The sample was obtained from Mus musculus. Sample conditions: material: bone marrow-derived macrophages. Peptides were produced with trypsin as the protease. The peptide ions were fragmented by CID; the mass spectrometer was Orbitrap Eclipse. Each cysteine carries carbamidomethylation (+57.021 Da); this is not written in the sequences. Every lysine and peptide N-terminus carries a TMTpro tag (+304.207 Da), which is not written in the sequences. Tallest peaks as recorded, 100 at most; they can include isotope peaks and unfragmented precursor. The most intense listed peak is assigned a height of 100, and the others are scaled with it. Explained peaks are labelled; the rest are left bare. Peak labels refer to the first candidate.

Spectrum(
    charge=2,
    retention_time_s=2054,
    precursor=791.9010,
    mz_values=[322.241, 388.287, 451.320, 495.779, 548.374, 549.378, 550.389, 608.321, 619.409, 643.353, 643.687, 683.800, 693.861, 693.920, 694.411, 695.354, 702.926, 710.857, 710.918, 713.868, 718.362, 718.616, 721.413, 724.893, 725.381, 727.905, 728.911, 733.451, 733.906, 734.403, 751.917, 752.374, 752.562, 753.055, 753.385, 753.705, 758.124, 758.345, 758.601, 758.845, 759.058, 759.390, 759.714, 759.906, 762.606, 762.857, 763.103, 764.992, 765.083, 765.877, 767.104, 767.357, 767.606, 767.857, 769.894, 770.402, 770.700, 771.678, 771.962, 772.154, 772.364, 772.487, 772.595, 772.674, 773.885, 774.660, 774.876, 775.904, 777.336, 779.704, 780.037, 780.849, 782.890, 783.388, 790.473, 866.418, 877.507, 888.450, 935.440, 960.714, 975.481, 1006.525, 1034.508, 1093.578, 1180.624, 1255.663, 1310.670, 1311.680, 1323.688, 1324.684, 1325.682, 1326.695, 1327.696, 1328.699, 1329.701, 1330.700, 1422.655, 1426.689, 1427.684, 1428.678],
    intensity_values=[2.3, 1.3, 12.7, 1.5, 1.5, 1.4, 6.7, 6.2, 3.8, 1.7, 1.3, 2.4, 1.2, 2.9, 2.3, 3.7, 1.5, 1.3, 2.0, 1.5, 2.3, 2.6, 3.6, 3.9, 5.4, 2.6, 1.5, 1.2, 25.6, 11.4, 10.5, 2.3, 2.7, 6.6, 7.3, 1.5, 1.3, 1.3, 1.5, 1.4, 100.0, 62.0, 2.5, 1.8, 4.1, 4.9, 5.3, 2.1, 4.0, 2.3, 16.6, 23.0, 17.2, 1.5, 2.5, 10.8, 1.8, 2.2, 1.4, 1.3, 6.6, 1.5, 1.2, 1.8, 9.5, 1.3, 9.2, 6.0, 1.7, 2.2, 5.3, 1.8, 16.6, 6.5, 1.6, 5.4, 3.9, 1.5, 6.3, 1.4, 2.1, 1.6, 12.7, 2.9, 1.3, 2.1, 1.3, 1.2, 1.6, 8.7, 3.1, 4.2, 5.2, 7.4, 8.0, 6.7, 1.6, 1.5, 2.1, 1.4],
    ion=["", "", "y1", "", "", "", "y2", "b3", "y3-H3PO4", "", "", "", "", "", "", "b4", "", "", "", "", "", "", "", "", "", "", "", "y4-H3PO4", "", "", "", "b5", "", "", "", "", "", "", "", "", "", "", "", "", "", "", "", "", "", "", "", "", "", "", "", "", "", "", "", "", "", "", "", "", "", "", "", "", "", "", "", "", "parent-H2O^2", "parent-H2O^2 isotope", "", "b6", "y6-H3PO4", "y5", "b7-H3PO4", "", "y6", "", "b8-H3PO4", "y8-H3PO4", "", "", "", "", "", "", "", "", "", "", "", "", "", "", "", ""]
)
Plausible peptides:
1) SSESGNS(ph)VK: 99%
Elemental formula: C50[13C]14H110N13[15N]4O26P | Mass error: -1.4 ppm | Backbone bonds with an ion: 6 of 8 | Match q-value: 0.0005 | Measured neutral mass: 1581.787 Da | Order taken from the database: S1-E3